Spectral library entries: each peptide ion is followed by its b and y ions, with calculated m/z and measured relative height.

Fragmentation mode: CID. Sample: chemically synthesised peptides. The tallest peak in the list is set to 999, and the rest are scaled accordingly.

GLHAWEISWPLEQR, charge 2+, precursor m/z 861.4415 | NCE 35
303.18|73 y2
308.17|122 b3
379.21|165 b4
404.21|4 b7++
432.22|38 y3
545.30|39 y4
565.29|145 b5
579.30|2 y9++
589.29|10 b10++
642.36|999 y5
645.84|10 b11++
694.33|301 b6
710.36|12 b12++
774.39|35 b13++
776.39|424 y12++
807.41|490 b7
828.44|538 y6
832.93|184 y13++
894.45|359 b8
915.47|649 y7
1028.55|436 y8
1080.53|442 b9
1157.59|455 y9
1177.58|16 b10
1290.66|47 b11
1343.67|483 y10
1414.71|247 y11
1419.71|89 b12
1547.76|56 b13

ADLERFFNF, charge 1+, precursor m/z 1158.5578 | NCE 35
427.20|1 y3
429.20|6 b4
574.27|3 y4
585.30|35 b5
730.37|116 y5
732.37|12 b6
859.41|11 y6
879.44|18 b7
972.49|999 y7
993.48|74 b8
1087.52|8 y8

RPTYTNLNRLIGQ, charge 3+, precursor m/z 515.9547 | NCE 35
147.08|8 y1
204.10|218 y2
254.16|4 b2
310.16|2 b5++
317.18|50 y3
350.71|7 y6++
355.21|3 b3
367.19|9 b6++
423.73|133 b7++
430.27|39 y4
464.27|17 y8++
480.75|38 b8++
558.80|53 b9++
586.37|21 y5
615.34|190 b10++
619.32|5 b5
671.88|999 b11++
700.39|324 b12++
700.41|324 y6
733.36|31 b6
813.49|12 y7
846.45|5 b7

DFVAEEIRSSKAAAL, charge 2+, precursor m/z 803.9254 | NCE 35
263.10|383 b2
274.18|8 y3
324.19|19 y7++
345.21|38 y4
362.17|347 b3
402.24|12 y8++
433.21|151 b4
473.31|117 y5
480.74|30 b8++
523.30|82 y10++
524.26|19 b9++
560.34|75 y6
562.25|139 b5
567.77|23 b10++
587.82|62 y11++
623.34|233 y12++
631.82|64 b11++
647.37|122 y7
667.34|999 b12++
691.29|290 b6
702.86|957 b13++
738.38|213 b14++
746.41|753 y14++
804.38|6 b7
916.56|352 y9
960.48|508 b8
1045.60|342 y10
1047.51|256 b9
1134.54|645 b10
1174.64|260 y11
1245.68|456 y12
1262.64|388 b11
1333.67|46 b12
1344.75|39 y13
1404.71|22 b13
1475.75|2 b14

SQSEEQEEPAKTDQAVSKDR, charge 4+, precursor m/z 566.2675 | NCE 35
169.10|8 y4+++
175.12|25 y1
202.12|4 y5+++
216.10|204 b2
225.80|9 y6+++
253.14|8 y4++
290.15|10 y2
302.67|32 y5++
303.13|32 b3
338.19|8 y6++
383.21|6 y10+++
402.22|54 y7++
418.24|15 y3
432.17|30 b4
439.24|110 y12+++
482.25|167 y13+++
505.27|72 y4
510.26|77 y9++
525.27|50 y14+++
561.22|16 b5
567.95|8 y15+++
604.34|19 y5
609.83|8 y11++
610.97|171 y16+++
622.28|4 b11++
653.98|509 y17+++
658.31|161 b18+++
658.35|161 y12++
675.38|20 y6
682.99|999 y18+++
689.27|10 b6
696.65|24 b19+++
722.87|24 y13++
725.68|6 y19+++
730.31|40 b13++
787.39|47 y14++
794.34|2 b14++
803.44|25 y7
818.32|26 b7
829.86|23 b15++
879.39|9 b16++
918.46|5 y8
947.36|21 b8
1019.51|1 y9
1044.41|1 b9
1044.47|1 b19++

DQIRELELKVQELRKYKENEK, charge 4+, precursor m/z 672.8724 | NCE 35
216.45|6 y5+++
244.09|50 b2
257.14|10 b4++
260.12|17 y4++
276.16|15 y2
313.50|10 y7+++
321.66|8 b5++
324.17|6 y5++
357.18|28 b3
365.54|6 y8+++
378.21|11 b6++
390.20|57 y3
403.23|14 y9+++
446.25|8 y10+++
451.59|19 b11+++
494.60|17 b12+++
499.27|30 b8++
513.28|45 b4
519.24|47 y4
521.95|88 y12+++
532.30|20 b13+++
547.80|34 y8++
564.65|167 y13+++
584.33|82 b14+++
604.34|573 y9++
612.85|157 b10++
642.32|236 b5
647.34|99 y5
676.88|26 b11++
681.38|42 b16+++
683.06|169 y16+++
724.08|289 b17+++
726.07|29 y17+++
732.89|400 y11++
741.40|265 b12++
755.40|148 b6
778.10|74 y18+++
782.43|999 y12++
797.94|31 b13++
805.11|161 b19+++
810.40|285 y6
815.80|262 y19+++
846.48|309 y13++
848.13|580 b20+++
858.49|39 y20+++
884.45|723 b7
903.02|108 y14++
938.49|40 y7
967.54|44 y15++
997.53|431 b8
1021.57|20 b16++
1024.08|7 y16++
1085.62|17 b17++
1088.60|6 y17++
1094.60|6 y8
1125.63|68 b9
1166.65|1 y18++
1207.68|11 y9
1224.69|3 b10
1271.68|2 b20++
1336.72|5 y10
1352.75|2 b11
1464.78|2 y11
1481.80|1 b12
1563.85|1 y12

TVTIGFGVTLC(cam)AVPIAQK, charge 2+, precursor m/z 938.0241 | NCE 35
275.17|12 y2
302.17|8 b3
346.21|110 y3
415.26|13 b4
459.29|25 y4
472.28|28 b5
500.29|13 y9++
556.35|999 y5
600.34|17 y11++
619.34|95 b6
655.41|147 y6
676.37|30 b7
702.39|26 y13++
726.45|132 y7
730.90|38 y14++
775.43|103 b8
787.44|86 y15++
837.97|111 y16++
876.48|77 b9
886.48|447 y8
887.50|203 y17++
989.57|428 b10
999.57|194 y9
1100.61|424 y10
1149.60|40 b11
1199.68|61 y11
1220.63|59 b12
1256.70|251 y12
1319.70|339 b13
1403.77|92 y13
1416.76|17 b14
1460.79|108 y14
1529.84|93 b15
1573.88|6 y15
1600.88|57 b16
1674.92|8 y16
1728.94|40 b17

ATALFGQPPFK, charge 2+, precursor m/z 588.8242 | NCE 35
173.09|9 b2
244.13|50 b3
294.18|13 y2
337.19|1 y6++
357.21|208 b4
391.23|42 y3
410.72|23 y7++
467.26|36 y8++
488.29|919 y4
502.78|131 y9++
504.28|379 b5
553.31|15 y10++
561.30|64 b6
616.35|99 y5
673.37|999 y6
689.36|492 b7
786.41|15 b8
820.44|787 y7
883.47|3 b9
933.52|99 y8
1004.56|56 y9
1030.54|50 b10
1105.60|1 y10

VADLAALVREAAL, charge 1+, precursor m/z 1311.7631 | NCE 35
399.22|1 b4
403.22|1 y4
470.26|4 b5
541.30|12 b6
559.32|11 y5
654.38|22 b7
658.39|12 y6
753.45|21 b8
771.47|10 y7
842.51|16 y8
909.55|47 b9
913.55|77 y9
1026.63|999 y10
1038.59|46 b10
1109.63|21 b11
1141.66|58 y11
1180.67|74 b12
1212.69|4 y12

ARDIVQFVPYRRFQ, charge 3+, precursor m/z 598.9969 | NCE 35
228.15|33 b2
278.17|6 b5++
294.14|7 y2
303.68|3 y4++
342.20|25 b6++
343.17|54 b3
385.21|4 y5++
415.73|46 b7++
433.74|45 y6++
450.25|23 y3
456.26|38 b4
465.26|14 b8++
483.27|39 y7++
513.79|12 b9++
555.32|66 b5
556.80|999 y8++
595.32|1 b10++
606.35|4 y4
620.83|97 y9++
670.37|188 y10++
673.37|11 b11++
683.38|156 b6
726.91|290 y11++
769.41|10 y5
784.42|621 y12++
824.96|70 b13++
830.45|210 b7
862.47|4 y13++
866.46|81 y6
929.52|87 b8
965.53|4 y7
1026.57|1 b9
1112.60|1 y8
1240.66|3 y9

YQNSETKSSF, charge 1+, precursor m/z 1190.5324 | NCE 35
406.17|76 b3
468.25|160 y4
569.29|511 y5
622.25|136 b5
698.34|211 y6
723.29|362 b6
785.37|125 y7
851.39|418 b7
899.41|311 y8
938.42|907 b8
1025.45|999 b9

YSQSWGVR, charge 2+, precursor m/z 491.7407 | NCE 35
175.12|153 y1
251.10|293 b2
259.15|18 y4++
274.19|94 y2
331.21|553 y3
366.69|307 y6++
379.16|94 b3
410.21|79 y7++
466.19|179 b4
517.29|397 y4
604.32|999 y5
652.27|126 b5
709.29|23 b6
732.38|889 y6
808.36|89 b7
819.41|277 y7